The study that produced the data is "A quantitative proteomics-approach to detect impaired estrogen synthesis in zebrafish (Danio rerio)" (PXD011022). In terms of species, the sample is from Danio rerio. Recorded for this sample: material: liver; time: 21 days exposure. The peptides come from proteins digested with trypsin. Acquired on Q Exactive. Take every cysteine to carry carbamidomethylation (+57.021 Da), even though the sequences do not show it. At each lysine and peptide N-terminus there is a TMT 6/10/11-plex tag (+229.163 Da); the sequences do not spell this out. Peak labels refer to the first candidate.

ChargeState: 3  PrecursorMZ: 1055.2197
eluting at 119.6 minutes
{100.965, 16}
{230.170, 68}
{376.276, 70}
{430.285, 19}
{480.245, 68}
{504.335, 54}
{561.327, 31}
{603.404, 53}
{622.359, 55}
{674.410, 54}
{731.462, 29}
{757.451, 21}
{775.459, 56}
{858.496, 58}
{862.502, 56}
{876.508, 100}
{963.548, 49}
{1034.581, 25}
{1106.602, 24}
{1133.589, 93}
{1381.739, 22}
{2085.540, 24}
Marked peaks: y1 at 376.28 | y2 at 504.34 | y3 at 603.40 | y4 at 731.46 | y5 at 862.50 | y6 at 963.55 | y7 at 1034.58 | y10 at 1381.74 | b2 at 430.29 | b3 at 561.33 | b4 at 674.41 | b5 at 775.46 | b6 at 876.51 | b8 at 1133.59 | b5-18 at 757.45 | b6-18 at 858.50 | internal PPGLD at 480.25 | intact tag at 230.17
Peptide: LSMLTTPCPPGLDGIFEAATMQVQK
Confidence in the match: high, 99%
Explained intensity: 89%
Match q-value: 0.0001
Protein: Peroxisomal bifunctional enzyme (ehhadh, Q6NYL3)
Location: 197-221